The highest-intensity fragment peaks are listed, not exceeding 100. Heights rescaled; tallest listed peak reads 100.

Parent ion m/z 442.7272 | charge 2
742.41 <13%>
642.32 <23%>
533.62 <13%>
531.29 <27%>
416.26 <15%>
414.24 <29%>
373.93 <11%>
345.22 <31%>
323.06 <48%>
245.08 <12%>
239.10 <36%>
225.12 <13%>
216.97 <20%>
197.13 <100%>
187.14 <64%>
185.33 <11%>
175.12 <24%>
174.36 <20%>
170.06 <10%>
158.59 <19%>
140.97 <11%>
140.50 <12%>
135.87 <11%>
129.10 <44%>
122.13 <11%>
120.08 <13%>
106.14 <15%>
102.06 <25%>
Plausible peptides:
  [-17.0265]-QIEDAGLR (99%)
Monoisotopic mass: 883.4399 Da
Bond coverage: 5 of 7
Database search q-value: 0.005
Protein's organism: Escherichia coli
Observed mass: 883.440 Da
Residues whose order the peaks leave open: Q1-I2, G6-L7
Labelled peaks:
y(1)	175.12
y(3)	345.22
y(4)	416.26
y(5)	531.29
b(2)	225.12
y(6)-H2O	642.32
a(2)	197.13
imm E	102.06

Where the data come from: Species sampled: Escherichia coli. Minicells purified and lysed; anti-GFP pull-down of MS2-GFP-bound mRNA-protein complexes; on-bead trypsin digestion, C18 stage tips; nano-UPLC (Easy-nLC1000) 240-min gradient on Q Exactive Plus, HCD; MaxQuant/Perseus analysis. The sample: strain: chi1488 (minicell-producing); material: minicells (cell poles); extract: anti-GFP pull-down of MS2-GFP-bound RNA, on-bead tryptic digest. The proteins underwent trypsin digestion. Instrument for these spectra: Q Exactive Plus. Where isotope peaks gave a fragment's charge, it was converted to its singly charged m/z.